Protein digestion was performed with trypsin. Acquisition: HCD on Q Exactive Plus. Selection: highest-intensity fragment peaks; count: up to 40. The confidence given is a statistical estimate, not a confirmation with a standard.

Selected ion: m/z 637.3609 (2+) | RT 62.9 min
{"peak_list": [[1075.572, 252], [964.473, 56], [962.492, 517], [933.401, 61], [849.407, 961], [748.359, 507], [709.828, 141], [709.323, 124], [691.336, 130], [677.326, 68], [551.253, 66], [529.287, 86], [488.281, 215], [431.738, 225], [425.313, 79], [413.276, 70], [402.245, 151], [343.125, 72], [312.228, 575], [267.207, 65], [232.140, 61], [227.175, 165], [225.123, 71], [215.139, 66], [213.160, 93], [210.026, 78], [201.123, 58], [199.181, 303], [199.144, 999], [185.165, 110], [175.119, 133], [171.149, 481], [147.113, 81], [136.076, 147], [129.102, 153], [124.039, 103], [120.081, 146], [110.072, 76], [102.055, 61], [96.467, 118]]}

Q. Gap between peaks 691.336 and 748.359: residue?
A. Gap: 57.023 | Match: glycine (G) | Residue mass: 57.021

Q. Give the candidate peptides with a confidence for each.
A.
1. VVLITGSSDGIGR [0.99]

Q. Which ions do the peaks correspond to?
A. [(199.144, "b2"), (849.407, "y9"), (312.228, "b3"), (962.492, "y10"), (748.359, "y8"), (171.149, "a2"), (199.181, "int. LI-CO"), (1075.572, "y11"), (227.175, "int. LI"), (402.245, "y4"), (175.119, "y1"), (691.336, "y7"), (185.165, "int. VL-CO"), (213.160, "int. VL"), (529.287, "y11-H2O++"), (425.313, "b4"), (215.139, "int. IT"), (232.140, "y2")]